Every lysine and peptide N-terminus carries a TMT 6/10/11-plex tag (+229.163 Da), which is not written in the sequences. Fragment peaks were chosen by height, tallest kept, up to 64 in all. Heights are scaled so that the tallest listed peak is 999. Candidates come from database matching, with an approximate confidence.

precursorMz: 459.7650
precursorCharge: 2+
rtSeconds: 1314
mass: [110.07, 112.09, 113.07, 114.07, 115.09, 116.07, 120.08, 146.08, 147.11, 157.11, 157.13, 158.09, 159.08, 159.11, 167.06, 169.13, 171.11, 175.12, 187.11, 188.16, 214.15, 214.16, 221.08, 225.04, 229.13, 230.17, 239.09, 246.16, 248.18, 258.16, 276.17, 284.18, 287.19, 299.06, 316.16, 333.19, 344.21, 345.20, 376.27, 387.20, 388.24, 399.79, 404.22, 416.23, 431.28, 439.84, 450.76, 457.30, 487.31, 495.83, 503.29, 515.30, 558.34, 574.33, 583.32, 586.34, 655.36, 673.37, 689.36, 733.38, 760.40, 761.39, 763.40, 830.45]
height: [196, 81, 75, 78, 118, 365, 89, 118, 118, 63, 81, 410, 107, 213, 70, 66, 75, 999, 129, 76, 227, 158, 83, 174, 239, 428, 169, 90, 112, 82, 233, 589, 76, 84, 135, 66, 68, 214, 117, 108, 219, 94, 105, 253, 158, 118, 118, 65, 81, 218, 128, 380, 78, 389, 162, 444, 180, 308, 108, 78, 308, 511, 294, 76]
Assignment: DAVASAR [near certain, 99%]
Modified residues: only the fixed ones | Elemental formula: C35[13C]4H68N11[15N]O13 | Theoretical neutral mass: 917.5133 Da | Precursor error: +2.3 ppm | Cleavages seen: 6 of 6 | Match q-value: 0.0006 | Protein's organism: Equus caballus | Observed mass: 917.515 Da
Explained peaks:
175.12,y1
586.34,b4
230.17,whole tag
158.09,y1-NH3
574.33,y6
515.30,b3
673.37,b5
416.23,b2
229.13,y2-NH3
388.24,a2
345.20,b1
655.36,b5-H2O
316.16,y3-NH3
503.29,y5
450.76,precursor-H2O 2+
387.20,y4-NH3
159.08,int AS
404.22,y4
246.16,y2
487.31,a3
112.09,R-NH3 immonium
558.34,a4
171.11,int AV
333.19,y3
157.11,y1-H2O

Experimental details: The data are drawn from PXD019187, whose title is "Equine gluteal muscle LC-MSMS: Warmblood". Derived from Equus caballus. Protease for the digest: trypsin. Tandem mass spectra were obtained on Q Exactive HF.